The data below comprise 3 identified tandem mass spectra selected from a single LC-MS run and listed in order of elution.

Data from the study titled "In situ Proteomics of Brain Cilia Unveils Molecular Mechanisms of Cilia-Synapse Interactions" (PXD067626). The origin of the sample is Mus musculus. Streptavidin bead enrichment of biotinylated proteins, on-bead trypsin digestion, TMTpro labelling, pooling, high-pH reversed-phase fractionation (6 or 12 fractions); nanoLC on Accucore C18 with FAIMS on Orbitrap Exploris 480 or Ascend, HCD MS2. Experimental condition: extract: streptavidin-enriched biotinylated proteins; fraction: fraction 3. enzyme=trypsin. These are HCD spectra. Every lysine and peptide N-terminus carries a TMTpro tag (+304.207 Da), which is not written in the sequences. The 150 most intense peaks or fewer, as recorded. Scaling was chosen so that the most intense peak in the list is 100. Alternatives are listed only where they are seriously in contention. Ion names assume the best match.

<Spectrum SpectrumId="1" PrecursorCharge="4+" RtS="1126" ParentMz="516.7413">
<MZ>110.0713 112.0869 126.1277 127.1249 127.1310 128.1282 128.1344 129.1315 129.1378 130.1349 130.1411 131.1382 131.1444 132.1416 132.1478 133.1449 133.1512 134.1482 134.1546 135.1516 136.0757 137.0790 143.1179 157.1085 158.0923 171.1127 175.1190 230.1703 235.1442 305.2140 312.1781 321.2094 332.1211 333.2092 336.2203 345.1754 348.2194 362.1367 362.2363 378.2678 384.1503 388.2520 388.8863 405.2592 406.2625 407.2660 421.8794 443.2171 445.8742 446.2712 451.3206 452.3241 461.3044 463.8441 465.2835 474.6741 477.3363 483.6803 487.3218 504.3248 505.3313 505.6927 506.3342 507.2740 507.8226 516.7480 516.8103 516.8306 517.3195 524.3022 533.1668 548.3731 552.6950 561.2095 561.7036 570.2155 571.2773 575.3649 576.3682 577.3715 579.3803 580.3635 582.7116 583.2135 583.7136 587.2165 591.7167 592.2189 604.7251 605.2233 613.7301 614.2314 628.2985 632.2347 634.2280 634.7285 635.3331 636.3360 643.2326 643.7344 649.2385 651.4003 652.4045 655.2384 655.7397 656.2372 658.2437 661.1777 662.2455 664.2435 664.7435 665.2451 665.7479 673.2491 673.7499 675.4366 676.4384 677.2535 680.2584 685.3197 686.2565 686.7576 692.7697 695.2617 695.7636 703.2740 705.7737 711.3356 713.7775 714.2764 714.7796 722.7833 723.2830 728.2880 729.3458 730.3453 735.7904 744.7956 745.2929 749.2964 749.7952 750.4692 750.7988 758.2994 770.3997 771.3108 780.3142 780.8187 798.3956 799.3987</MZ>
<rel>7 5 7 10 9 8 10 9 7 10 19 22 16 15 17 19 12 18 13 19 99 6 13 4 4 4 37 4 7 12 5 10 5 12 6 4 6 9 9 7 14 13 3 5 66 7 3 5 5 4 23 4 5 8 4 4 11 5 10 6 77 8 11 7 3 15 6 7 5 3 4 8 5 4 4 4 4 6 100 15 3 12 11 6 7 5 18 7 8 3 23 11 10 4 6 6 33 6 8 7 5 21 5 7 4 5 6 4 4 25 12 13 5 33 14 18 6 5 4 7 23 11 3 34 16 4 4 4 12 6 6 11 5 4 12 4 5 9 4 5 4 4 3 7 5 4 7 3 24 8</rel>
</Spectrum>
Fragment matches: 110.07 is imm. H; 112.09 is imm. R-NH3; 126.13 is reporter; 127.12 is reporter; 127.13 is reporter; 128.13 is reporter; 128.13 is reporter; 129.13 is reporter; 129.14 is reporter; 130.13 is reporter; 130.14 is reporter; 131.14 is reporter; 131.14 is reporter; 132.14 is reporter; 132.15 is reporter; 133.14 is reporter; 133.15 is reporter; 134.15 is reporter; 134.15 is reporter; 135.15 is reporter; 136.08 is imm. Y; 137.08 is imm. Y M+1; 143.12 is int. VA-CO; 157.11 is y1-H2O; 158.09 is y1-NH3; 171.11 is int. VA; 175.12 is y1; 305.21 is intact tag; 312.18 is y2; 378.27 is a1; 406.26 is b1; 407.27 is b1 M+1; 443.22 is y3; 463.84 is y11^3+; 477.34 is a2; 487.32 is b2-H2O; 505.33 is b2; 505.69 is y8^2+; 506.33 is b2 M+1; 548.37 is a3; 561.21 is y9-H2O^2+; 561.70 is y9-NH3^2+; 570.22 is y9^2+; 571.28 is y4; 576.37 is b3; 577.37 is b3 M+1; 604.73 is y10-H2O^2+; 605.22 is y10-H2O^2+ M+1; 613.73 is y10^2+; 614.23 is y10^2+ M+1; 628.30 is y5; 675.44 is b4; 676.44 is b4 M+1; 686.26 is y11-H2O^2+; 686.76 is y11-H2O^2+ M+1; 695.26 is y11^2+; 695.76 is y11^2+ M+1; 711.34 is y6-H2O; 729.35 is y6; 730.35 is y6 M+1; 735.79 is y12-H2O^2+; 744.80 is y12^2+; 745.29 is y12^2+ M+1; 771.31 is y13-H2O^2+; 780.31 is y13^2+; 780.82 is y13^2+ M+1
Candidate: TVAVYSEQDTGQMHR with a calcium ion in place of two protons (+37.947 Da) (unlocalised)
Confidence: strong, 90%

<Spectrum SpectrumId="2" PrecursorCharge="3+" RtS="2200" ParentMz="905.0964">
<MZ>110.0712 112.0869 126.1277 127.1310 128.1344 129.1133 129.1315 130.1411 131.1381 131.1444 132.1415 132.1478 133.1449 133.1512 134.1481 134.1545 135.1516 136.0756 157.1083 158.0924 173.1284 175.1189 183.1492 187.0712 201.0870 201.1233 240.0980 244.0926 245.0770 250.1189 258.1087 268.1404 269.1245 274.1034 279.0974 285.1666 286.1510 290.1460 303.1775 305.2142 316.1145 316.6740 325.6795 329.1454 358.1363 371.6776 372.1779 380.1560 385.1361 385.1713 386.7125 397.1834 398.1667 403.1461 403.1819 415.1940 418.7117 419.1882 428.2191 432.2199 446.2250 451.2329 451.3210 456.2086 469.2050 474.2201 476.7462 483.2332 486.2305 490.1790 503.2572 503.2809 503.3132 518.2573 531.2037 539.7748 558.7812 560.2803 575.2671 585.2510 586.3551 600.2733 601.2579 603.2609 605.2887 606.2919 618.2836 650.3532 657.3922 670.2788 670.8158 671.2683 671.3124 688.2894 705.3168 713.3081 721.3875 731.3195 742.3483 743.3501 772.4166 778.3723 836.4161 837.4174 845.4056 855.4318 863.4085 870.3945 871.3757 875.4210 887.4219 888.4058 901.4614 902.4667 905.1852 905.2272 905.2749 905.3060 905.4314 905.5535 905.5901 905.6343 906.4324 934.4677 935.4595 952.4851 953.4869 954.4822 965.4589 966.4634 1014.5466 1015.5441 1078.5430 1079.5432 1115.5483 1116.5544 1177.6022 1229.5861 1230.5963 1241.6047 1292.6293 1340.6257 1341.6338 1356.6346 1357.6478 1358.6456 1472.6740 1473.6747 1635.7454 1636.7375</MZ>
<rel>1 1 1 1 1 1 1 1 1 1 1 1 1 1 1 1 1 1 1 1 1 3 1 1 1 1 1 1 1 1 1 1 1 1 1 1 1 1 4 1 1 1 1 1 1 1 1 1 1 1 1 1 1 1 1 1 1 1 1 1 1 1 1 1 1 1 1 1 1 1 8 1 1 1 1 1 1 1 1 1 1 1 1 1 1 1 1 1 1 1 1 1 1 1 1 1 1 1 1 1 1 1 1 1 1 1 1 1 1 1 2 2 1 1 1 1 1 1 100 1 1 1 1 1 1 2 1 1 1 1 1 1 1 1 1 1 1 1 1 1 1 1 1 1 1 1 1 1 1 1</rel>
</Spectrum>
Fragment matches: 110.07 is imm. H; 112.09 is imm. R-NH3; 126.13 is reporter; 127.13 is reporter; 128.13 is reporter; 129.11 is imm. R; 129.13 is reporter; 130.14 is reporter; 131.14 is reporter; 131.14 is reporter; 132.14 is reporter; 132.15 is reporter; 133.14 is reporter; 133.15 is reporter; 134.15 is reporter; 134.15 is reporter; 135.15 is reporter; 136.08 is imm. Y; 157.11 is y1-H2O; 158.09 is y1-NH3; 175.12 is y1; 290.15 is y2; 305.21 is intact tag; 316.11 is int. ADE; 358.14 is int. DQN; 371.68 is y6^2+; 372.18 is y6^2+ M+1; 419.19 is y3; 428.22 is y7^2+; 476.75 is y8^2+; 503.31 is b2; 518.26 is y4; 586.36 is b3-CH4SO; 605.29 is y5; 606.29 is y5 M+1; 650.35 is b3; 657.39 is b4-CH4SO; 670.82 is y11-NH3^2+; 671.31 is y11-NH3^2+ M+1; 721.39 is b4; 742.35 is y6; 743.35 is y6 M+1; 772.42 is b5-CH4SO; 836.42 is b5; 837.42 is b5 M+1; 855.43 is y7; 901.46 is b6-CH4SO; 902.47 is b6-CH4SO M+1; 934.47 is y8-H2O; 935.46 is y8-NH3; 952.49 is y8; 953.49 is y8 M+1; 954.48 is y8 M+2; 965.46 is b6; 966.46 is b6 M+1; 1014.55 is b7-CH4SO; 1015.54 is b7-CH4SO M+1; 1078.54 is b7; 1079.54 is b7 M+1; 1115.55 is y9; 1116.55 is y9 M+1; 1177.60 is b8-CH4SO; 1229.59 is y10; 1230.60 is y10 M+1; 1241.60 is b8; 1292.63 is b9-CH4SO; 1340.63 is y11-NH3; 1341.63 is y11-NH3 M+1; 1356.63 is b9; 1357.65 is y11; 1358.65 is y11 M+1; 1472.67 is y12; 1473.67 is y12 M+1; 1635.75 is y13; 1636.74 is y13 M+1
Candidate: PTM(+15.99)ADELYDQNYPIHSVEDR
Confidence: strong, 95%

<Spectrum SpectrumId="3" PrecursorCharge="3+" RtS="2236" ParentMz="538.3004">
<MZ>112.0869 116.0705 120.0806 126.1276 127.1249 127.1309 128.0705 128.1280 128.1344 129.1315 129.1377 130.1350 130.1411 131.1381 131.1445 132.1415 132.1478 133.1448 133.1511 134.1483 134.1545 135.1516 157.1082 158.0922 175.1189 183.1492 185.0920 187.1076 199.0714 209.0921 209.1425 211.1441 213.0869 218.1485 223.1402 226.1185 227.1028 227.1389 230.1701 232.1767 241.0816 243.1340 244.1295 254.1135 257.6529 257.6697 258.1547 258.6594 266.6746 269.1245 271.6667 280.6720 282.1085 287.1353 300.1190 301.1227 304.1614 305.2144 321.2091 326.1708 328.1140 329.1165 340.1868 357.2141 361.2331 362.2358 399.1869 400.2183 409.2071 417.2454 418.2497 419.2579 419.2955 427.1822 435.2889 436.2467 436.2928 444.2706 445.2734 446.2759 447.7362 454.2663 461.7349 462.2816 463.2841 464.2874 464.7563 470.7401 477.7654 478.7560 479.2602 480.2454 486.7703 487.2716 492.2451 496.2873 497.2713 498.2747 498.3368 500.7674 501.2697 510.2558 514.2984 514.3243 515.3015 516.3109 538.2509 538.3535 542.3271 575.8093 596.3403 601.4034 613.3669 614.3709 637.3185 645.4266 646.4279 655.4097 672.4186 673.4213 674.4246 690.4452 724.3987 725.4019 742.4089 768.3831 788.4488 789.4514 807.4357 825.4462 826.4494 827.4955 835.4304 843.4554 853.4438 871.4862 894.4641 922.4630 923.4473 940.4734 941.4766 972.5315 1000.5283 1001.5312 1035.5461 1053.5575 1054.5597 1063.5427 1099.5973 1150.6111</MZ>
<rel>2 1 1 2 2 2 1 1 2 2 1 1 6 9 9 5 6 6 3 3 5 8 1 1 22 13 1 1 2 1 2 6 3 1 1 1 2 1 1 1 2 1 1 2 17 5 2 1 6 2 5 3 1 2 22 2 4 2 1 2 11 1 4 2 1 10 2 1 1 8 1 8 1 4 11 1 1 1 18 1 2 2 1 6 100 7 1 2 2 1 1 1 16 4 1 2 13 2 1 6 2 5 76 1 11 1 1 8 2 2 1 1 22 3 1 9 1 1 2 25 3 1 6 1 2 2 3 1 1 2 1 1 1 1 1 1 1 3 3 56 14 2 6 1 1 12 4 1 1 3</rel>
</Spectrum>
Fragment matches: 112.09 is imm. R-NH3; 126.13 is reporter; 127.12 is reporter; 127.13 is reporter; 128.13 is reporter; 128.13 is reporter; 129.13 is reporter; 129.14 is reporter; 130.14 is reporter; 130.14 is reporter; 131.14 is reporter; 131.14 is reporter; 132.14 is reporter; 132.15 is reporter; 133.14 is reporter; 133.15 is reporter; 134.15 is reporter; 134.15 is reporter; 135.15 is reporter; 157.11 is y1-H2O; 158.09 is y1-NH3; 175.12 is y1; 183.15 is int. PL-CO; 185.09 is int. T(-18.01)E-CO; 199.07 is int. DT(-18.01); 211.14 is int. PL; 213.09 is int. T(-18.01)E; 243.13 is int. LE; 257.65 is y4^2+; 258.15 is y4^2+ M+1; 287.14 is y2-NH3; 304.16 is y2; 305.21 is intact tag; 326.17 is int. PLD; 328.11 is int. DT(-18.01)E; 329.12 is int. DT(-18.01)E M+1; 340.19 is int. PLE; 362.24 is b1; 400.22 is y3-NH3; 409.21 is int. PLDT(-18.01); 417.25 is y3; 418.25 is y3 M+1; 427.18 is int. DT(-18.01)EV; 435.29 is a2; 436.29 is a2 M+1; 445.27 is b2-H2O; 446.28 is b2-H2O M+1; 461.73 is y8-H2O^2+; 463.28 is b2; 464.29 is b2 M+1; 470.74 is y8^2+; 496.29 is y4-H2O; 497.27 is y4-NH3; 498.27 is y4-NH3 M+1; 514.30 is y4; 515.30 is y4 M+1; 538.25 is int. PLDT(-18.01)E; 542.33 is b3-H2O; 575.81 is y10^2+; 596.34 is y5-NH3; 613.37 is y5; 614.37 is y5 M+1; 637.32 is int. PLDT(-18.01)EV; 645.43 is a4; 646.43 is a4 M+1; 655.41 is b4-H2O; 673.42 is b4; 674.42 is b4 M+1; 724.40 is y6-H2O; 725.40 is y6-H2O M+1; 742.41 is y6; 788.45 is b5; 789.45 is b5 M+1; 807.44 is y7-H2O; 825.45 is y7; 826.45 is y7 M+1; 871.49 is b6; 922.46 is y8-H2O; 923.45 is y8-NH3; 940.47 is y8; 941.48 is y8 M+1; 972.53 is a7; 1000.53 is b7; 1001.53 is b7 M+1; 1035.55 is y9-H2O; 1053.56 is y9; 1054.56 is y9 M+1; 1099.60 is b8; 1150.61 is y10
Candidate: GTPLDT(-18.01)EVPLER
Confidence: strong, 90%